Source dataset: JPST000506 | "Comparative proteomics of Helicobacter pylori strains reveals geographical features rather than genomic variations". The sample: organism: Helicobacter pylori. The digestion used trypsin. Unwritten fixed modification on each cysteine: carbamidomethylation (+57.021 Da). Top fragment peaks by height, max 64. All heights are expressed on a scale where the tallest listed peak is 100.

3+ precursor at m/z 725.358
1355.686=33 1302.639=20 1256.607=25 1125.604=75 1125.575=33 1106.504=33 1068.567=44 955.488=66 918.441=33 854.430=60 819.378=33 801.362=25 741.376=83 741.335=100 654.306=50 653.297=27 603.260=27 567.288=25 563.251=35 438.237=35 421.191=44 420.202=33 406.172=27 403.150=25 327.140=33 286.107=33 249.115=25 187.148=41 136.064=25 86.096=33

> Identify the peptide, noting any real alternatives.
  AAQEYGAQVMGITISSEQYK (prob. 99%)

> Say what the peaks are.
y3 = 438.237; y4 = 567.288; y5 = 654.306; y6 = 741.335; y7 = 854.430; y8 = 955.488; y9 = 1068.567; y10 = 1125.575; y11 = 1256.607; y12 = 1355.686; b5 = 563.251; b8 = 819.378; b9 = 918.441; b11 = 1106.504; b8-H2O = 801.362; b13-H2O = 1302.639; imm. L/I = 86.096

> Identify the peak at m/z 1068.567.
The annotation at m/z 1068.567 is y9, which stands for the last 9 residues (ITISSEQYK), charge 1+.

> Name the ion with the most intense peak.
The peak at m/z 741.335 belongs to y6, i.e. the last 6 residues (SSEQYK), charge 1+.

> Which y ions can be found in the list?
y3, y4, y5, y6, y7, y8, y9, y10, y11 and y12.